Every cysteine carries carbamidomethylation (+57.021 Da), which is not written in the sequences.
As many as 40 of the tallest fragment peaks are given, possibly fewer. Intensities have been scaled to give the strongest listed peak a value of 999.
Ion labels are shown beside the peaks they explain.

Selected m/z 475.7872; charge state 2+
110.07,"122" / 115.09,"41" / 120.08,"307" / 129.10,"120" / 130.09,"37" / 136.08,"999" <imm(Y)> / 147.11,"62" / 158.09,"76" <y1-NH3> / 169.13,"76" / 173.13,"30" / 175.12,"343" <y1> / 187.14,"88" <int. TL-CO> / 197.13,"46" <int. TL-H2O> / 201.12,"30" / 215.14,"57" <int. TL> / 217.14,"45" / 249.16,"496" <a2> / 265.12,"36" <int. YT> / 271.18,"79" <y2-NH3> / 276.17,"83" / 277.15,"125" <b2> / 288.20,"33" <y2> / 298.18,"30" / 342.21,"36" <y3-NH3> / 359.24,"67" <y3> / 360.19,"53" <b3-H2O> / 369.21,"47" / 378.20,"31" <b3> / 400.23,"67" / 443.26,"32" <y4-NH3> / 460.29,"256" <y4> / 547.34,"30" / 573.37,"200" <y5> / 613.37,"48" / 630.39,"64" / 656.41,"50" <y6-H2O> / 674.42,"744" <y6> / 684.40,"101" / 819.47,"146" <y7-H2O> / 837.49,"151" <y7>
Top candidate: LYTLTALR, very high
Theoretical neutral mass: 949.5597 Da
Error: +0.2 ppm
Share of listed intensity explained: 76%
Bond coverage: 7 of 7

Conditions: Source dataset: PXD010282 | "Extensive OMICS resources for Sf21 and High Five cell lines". Species listed for the study: Spodoptera frugiperda and Trichoplusia ni. Conditions of this sample: strain: Sf21; material: cells; extract: tryptic peptides, high pH reversed-phase prefractionated; method: MaxQuant Andromeda peak list, HCD FTMS. Digestion was done with trypsin. Note that fragments of known charge are reported as if singly charged.